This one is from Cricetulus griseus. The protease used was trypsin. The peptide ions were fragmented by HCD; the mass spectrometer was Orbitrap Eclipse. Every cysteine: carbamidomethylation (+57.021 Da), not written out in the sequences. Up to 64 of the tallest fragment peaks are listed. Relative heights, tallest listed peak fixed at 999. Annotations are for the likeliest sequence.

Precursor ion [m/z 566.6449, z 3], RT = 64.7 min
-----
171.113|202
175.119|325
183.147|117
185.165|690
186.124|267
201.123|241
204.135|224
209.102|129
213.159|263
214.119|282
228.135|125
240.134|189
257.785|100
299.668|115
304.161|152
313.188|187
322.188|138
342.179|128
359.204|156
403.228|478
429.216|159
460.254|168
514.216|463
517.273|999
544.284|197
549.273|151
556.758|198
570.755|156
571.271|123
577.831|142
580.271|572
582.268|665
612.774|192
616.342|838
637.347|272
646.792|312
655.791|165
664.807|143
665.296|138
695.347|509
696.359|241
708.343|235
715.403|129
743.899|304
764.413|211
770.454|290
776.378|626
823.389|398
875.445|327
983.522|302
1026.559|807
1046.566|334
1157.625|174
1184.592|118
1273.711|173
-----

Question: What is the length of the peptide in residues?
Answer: 16 residues long.

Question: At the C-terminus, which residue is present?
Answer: Arginine (R).

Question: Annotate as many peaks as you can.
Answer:
171.113  b2
175.119  y1
299.668  y6-18(2+)
342.179  y3-17
359.204  y3
460.254  y4
517.273  y5
544.284  b5
577.831  y11(2+)
616.342  y6
715.403  y7
764.413  y14(2+)
983.522  b9
1026.559  y10

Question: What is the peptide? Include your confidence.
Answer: AVLMEKPDVVVGTPSR (0.99)

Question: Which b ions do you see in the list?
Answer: b2, b5 and b9.

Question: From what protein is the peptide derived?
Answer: RNA helicase (H671_1g1696, A0A061ILD1), residues 111 to 126; it is shared, with other genes numbering 1.

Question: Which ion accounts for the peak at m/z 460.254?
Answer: The ion y4 accounts for m/z 460.254: the last 4 residues (TPSR), charge 1+.